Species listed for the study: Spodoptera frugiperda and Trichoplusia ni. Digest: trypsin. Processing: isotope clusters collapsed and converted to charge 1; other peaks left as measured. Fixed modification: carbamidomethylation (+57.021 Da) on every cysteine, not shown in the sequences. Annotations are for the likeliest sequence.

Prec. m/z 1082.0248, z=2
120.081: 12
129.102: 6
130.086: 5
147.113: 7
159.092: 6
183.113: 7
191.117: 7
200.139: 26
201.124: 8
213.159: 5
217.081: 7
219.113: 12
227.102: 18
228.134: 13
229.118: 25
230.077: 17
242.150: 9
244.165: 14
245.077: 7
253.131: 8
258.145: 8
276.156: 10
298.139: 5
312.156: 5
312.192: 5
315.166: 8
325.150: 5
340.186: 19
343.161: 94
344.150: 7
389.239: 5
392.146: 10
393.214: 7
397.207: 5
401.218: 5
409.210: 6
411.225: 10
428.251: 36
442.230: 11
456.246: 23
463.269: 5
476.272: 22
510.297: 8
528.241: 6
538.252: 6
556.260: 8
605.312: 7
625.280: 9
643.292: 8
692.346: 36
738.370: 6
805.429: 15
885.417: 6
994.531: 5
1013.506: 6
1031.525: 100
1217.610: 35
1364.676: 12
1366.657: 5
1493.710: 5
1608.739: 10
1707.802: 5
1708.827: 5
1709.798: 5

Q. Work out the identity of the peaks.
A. y1 +K (147.113); y2 +E (276.156); y3 +I (389.239); y4 +S (476.272); y5 +E (605.312); y6 +S (692.346); y7 +I (805.429); y9 +PE (1031.525); y10 +W (1217.610); y11 +F (1364.676); y12 +E (1493.710); y13 +D (1608.739); y14 +V (1707.802); b2 +LD (229.118); b3 +N (343.161); b4 +I (456.246); y1-H2O (129.102); y1-NH3 (130.086); y2-H2O (258.145); y9-H2O (1013.506); b3-H2O (325.150); a2 (201.124); a3 (315.166); a4 (428.251); int(NI-CO) (200.139); int(IV) (213.159); int(SE) (217.081); int(PE) (227.102); int(NI) (228.134); int(DN) (230.077); int(DE) (245.077); int(PEI) (340.186); int(DEF) (392.146); int(DNIV) (442.230); int(PEISE) (556.260); int(PEISES) (643.292); imm(F) (120.081); imm(W) (159.092)

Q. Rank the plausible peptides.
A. LDNIVDEFWPEISESIEK
Probability: 99%
Runners-up: -

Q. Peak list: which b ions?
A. b2, b3 and b4.

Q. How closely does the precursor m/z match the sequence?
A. The computed m/z is 1082.0282; the error is therefore -3.2 ppm.

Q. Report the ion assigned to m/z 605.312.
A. m/z 605.312: y5, the last 5 residues (ESIEK), charge 1+.

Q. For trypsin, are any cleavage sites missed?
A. None were missed.